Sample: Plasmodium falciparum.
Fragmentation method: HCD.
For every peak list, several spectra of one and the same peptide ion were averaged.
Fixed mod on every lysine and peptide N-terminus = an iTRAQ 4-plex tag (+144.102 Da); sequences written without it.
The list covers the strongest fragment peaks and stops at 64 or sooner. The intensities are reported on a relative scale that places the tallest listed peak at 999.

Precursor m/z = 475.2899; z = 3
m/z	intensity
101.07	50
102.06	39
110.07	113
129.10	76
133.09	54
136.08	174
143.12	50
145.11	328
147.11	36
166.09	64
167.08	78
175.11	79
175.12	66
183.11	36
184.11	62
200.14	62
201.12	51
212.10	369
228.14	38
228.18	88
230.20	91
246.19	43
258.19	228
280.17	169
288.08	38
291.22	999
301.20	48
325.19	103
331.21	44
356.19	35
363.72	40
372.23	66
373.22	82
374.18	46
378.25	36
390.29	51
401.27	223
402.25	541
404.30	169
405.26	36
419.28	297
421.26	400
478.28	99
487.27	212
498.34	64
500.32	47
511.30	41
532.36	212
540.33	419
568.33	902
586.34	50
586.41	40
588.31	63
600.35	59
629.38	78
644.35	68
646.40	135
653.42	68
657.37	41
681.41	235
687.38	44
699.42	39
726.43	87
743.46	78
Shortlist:
  IYFIPNIQK (confident)
Modified residues: only the fixed ones | Cleavages seen: 8 of 8 | Source protein: T-cell immunomodulatory protein homolog (PFE1445c, Q8I3H7) | Species: Plasmodium falciparum | Order not shown by the fragments: none
Identified fragments:
101.07	50	immonium Q
102.06	39	none
110.07	113	none
129.10	76	none
133.09	54	none
136.08	174	immonium Y
143.12	50	none
145.11	328	tag ion
147.11	36	none
166.09	64	none
167.08	78	none
175.11	79	none
175.12	66	none
183.11	36	none
184.11	62	int PN-CO
200.14	62	int NI-CO
201.12	51	none
212.10	369	int PN
228.14	38	int NI
228.18	88	none
230.20	91	a1
246.19	43	none
258.19	228	b1
280.17	169	none
288.08	38	none
291.22	999	y1
301.20	48	none
325.19	103	int IPN
331.21	44	none
356.19	35	int NIQ
363.72	40	y5-NH3^2
372.23	66	y5^2
373.22	82	none
374.18	46	none
378.25	36	none
390.29	51	none
401.27	223	y2-H2O
402.25	541	y2-NH3
404.30	169	none
405.26	36	none
419.28	297	y2
421.26	400	b2
478.28	99	none
487.27	212	none
498.34	64	none
500.32	47	none
511.30	41	none
532.36	212	y3
540.33	419	a3
568.33	902	b3
586.34	50	none
586.41	40	none
588.31	63	none
600.35	59	none
629.38	78	y4-NH3
644.35	68	none
646.40	135	y4
653.42	68	a4
657.37	41	none
681.41	235	b4
687.38	44	none
699.42	39	none
726.43	87	y5-NH3
743.46	78	y5